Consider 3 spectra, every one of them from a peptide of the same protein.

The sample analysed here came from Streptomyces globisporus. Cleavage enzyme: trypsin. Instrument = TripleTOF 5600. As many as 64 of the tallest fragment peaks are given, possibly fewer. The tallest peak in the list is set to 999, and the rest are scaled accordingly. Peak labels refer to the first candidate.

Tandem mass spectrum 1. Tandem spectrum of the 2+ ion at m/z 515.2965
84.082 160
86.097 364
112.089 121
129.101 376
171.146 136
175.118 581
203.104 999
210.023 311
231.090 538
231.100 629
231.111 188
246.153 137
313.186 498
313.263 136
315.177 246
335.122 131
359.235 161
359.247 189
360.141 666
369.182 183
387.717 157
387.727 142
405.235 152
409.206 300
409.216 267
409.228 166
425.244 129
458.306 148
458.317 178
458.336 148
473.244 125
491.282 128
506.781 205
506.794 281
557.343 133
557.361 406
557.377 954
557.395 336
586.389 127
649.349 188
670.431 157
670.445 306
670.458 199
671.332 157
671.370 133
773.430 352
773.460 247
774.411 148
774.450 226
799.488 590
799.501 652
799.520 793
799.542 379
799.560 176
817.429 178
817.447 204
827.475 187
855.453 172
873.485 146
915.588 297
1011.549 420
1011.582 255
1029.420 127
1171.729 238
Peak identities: 175.118 y1, 246.153 y2, 359.235 y3, 458.306 y4, 557.377 y5, 670.458 y6, 799.501 y7, 231.100 b2, 360.141 b3, 671.370 b6, 203.104 a2, 506.781 p-17(2+), 86.097 immonium L/I
Assignment: TEEIVVLAR
Confidence: strong, 90%

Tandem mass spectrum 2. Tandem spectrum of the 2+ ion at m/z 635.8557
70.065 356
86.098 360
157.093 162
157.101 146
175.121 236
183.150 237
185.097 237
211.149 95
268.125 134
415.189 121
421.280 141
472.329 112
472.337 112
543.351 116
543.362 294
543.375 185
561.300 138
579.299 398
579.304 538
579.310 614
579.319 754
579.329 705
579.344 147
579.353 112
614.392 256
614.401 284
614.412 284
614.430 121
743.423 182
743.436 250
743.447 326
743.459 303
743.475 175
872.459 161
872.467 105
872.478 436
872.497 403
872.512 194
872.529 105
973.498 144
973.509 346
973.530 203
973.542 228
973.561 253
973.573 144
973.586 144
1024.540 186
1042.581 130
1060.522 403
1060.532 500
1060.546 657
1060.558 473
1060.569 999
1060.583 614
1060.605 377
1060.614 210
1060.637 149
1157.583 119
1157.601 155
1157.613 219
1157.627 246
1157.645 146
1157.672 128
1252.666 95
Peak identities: 175.121 y1, 472.329 y4, 543.362 y5, 614.401 y6, 743.436 y7, 872.478 y8, 973.530 y9, 1060.558 y10, 1157.613 y11, 579.310 y11(2+), 183.150 a2, 70.065 immonium P, 86.098 immonium L/I
Assignment: IPSTEEAAALLR
Confidence: very strong, 99%

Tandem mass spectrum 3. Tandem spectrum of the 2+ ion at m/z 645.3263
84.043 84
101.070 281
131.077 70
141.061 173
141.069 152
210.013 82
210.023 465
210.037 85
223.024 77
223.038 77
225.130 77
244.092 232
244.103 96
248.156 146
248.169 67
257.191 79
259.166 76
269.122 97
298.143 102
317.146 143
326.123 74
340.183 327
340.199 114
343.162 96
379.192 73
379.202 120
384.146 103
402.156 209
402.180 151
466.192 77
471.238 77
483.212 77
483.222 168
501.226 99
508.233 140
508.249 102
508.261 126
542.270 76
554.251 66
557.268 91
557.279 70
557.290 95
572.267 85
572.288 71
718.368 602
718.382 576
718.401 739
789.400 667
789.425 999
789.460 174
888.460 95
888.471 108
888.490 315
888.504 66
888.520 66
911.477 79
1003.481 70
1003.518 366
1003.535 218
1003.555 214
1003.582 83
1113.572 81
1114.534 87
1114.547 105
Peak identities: 248.156 y2, 379.202 y3, 508.249 y4, 718.382 y6, 789.425 y7, 888.490 y8, 1003.518 y9, 402.156 b4, 501.226 b5, 572.267 b6, 1113.572 y10-18, 1114.547 y10-17, 557.279 y10-18(2+), 269.122 b3-18, 384.146 b4-18, 483.222 b5-18, 554.251 b6-18, 343.162 int(QDV), 101.070 immonium Q
Assignment: GTQDVAPLEMTK
Confidence: very strong, 99%

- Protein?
  5-methyltetrahydropteroyltriglutamate--homocysteine methyltransferase (metE, A0ABN8VG45).

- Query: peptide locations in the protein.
  GTQDVAPLEMTK (109-120), TEEIVVLAR (365-373), IPSTEEAAALLR (713-724).

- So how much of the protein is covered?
  Together they cover 33 out of 774 residues (4%).